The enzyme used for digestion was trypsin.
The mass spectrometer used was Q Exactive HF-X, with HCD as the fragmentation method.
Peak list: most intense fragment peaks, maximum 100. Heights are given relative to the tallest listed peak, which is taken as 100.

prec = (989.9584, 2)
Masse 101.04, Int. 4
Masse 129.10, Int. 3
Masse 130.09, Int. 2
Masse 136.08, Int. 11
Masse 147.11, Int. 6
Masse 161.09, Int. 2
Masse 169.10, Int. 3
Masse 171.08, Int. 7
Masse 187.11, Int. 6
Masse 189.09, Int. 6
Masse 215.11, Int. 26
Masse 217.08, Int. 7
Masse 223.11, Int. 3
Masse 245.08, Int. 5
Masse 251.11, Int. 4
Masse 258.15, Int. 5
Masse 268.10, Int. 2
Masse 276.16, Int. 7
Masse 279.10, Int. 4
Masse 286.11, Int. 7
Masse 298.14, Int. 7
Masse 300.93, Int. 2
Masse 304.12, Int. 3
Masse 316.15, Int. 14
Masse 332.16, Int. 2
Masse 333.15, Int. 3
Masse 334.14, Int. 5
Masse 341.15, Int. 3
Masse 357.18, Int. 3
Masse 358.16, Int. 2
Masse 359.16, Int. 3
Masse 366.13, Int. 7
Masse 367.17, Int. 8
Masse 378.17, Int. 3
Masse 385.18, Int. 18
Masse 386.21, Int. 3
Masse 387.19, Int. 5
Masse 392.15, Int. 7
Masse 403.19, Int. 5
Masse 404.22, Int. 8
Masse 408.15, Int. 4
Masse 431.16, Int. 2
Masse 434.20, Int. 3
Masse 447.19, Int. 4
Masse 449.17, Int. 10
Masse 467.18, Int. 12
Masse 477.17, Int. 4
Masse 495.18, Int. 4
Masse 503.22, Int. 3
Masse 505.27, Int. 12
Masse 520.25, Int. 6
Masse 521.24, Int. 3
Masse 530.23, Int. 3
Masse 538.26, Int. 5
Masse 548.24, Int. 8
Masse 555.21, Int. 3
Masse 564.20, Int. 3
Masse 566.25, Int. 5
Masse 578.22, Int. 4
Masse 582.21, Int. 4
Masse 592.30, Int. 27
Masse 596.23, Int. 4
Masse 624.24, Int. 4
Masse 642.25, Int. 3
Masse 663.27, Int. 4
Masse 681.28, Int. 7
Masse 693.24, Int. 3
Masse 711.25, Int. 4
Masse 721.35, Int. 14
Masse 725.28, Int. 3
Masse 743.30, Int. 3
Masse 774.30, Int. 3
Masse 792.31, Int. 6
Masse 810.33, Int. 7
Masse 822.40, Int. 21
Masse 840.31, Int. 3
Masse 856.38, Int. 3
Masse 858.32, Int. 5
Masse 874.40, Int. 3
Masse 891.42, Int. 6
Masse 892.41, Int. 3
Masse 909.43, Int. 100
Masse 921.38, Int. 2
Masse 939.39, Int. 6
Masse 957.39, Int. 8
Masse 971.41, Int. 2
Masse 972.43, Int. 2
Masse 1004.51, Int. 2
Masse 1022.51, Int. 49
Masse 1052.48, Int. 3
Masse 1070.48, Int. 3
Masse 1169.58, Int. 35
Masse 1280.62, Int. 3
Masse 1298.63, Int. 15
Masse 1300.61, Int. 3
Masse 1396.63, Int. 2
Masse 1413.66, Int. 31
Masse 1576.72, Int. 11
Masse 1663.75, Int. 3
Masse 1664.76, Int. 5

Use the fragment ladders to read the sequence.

The uncharged mass of the precursor at m/z 989.9584 (2+) is 1977.902 Da.

y ladder (C-terminus first), start = water + proton (19.018):
y1 147.11: +128.09 = K
y2 276.16: +129.05 = E
y3 404.22: +128.06 = Q
y4 505.27: +101.05 = T
y5 592.30: +87.03 = S
y6 721.35: +129.05 = E
y7 822.40: +101.05 = T
y8 909.43: +87.03 = S
y9 1022.51: +113.08 = L/I
y10 1169.58: +147.07 = F
y11 1298.63: +129.05 = E
y12 1413.66: +115.03 = D
y13 1576.72: +163.06 = Y
y14 1663.75: +87.03 = S
From the end of the y ladder to the whole peptide (MH+): 315.16 = an open gap

b ions read from the N-terminal end; the starting point is a proton (1.007):
b2 215.11: +214.10 = perhaps D + V (order unknown)
b3 316.15: +101.04 = T
b4 403.19: +87.04 = S
b5 566.25: +163.06 = Y
b6 681.28: +115.03 = D
b7 810.33: +129.05 = E
b8 957.39: +147.06 = F
b9 1070.48: +113.09 = L/I

From these steps alone: (214.10 Da)TSYDEFLSTESTQEK. L is written for L/I.

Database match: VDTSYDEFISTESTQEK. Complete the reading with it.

Gap 214.10 -> VD (214.095)
Total: 1977.869 Da calculated, 1977.902 Da from the precursor.

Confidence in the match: secure
Assigned peaks: 129.10 (y1-H2O) | 130.09 (y1-NH3) | 136.08 (imm(Y)) | 147.11 (y1) | 161.09 (int(TS-CO)) | 171.08 (int(TS-H2O)) | 187.11 (a2) | 189.09 (int(TS)) | 215.11 (b2) | 217.08 (int(DT)) | 223.11 (int(SY-CO)) | 245.08 (int(DE)) | 251.11 (int(SY)) | 258.15 (y2-H2O) | 276.16 (y2) | 279.10 (int(YD)) | 286.11 (int(DTS-H2O)) | 298.14 (b3-H2O) | 304.12 (int(DTS)) | 316.15 (b3) | 341.15 (int(TQE-H2O)) | 359.16 (int(TQE)) | 366.13 (int(SYD)) | 385.18 (b4-H2O) | 386.21 (y3-H2O) | 387.19 (y3-NH3) | 392.15 (int(DEF)) | 403.19 (b4) | 404.22 (y3) | 408.15 (int(YDE)) | 467.18 (int(DTSY)) | 495.18 (int(SYDE)) | 505.27 (y4) | 538.26 (a5) | 548.24 (b5-H2O) | 555.21 (int(YDEF)) | 566.25 (b5) | 592.30 (y5) | 663.27 (b6-H2O) | 681.28 (b6) | 721.35 (y6) | 792.31 (b7-H2O) | 810.33 (b7) | 822.40 (y7) | 891.42 (y8-H2O) | 909.43 (y8) | 939.39 (b8-H2O) | 957.39 (b8) | 1004.51 (y9-H2O) | 1022.51 (y9) | 1052.48 (b9-H2O) | 1070.48 (b9) | 1169.58 (y10) | 1280.62 (y11-H2O) | 1298.63 (y11) | 1396.63 (y12-NH3) | 1413.66 (y12) | 1576.72 (y13) | 1663.75 (y14) | 1664.76 (y14 13C)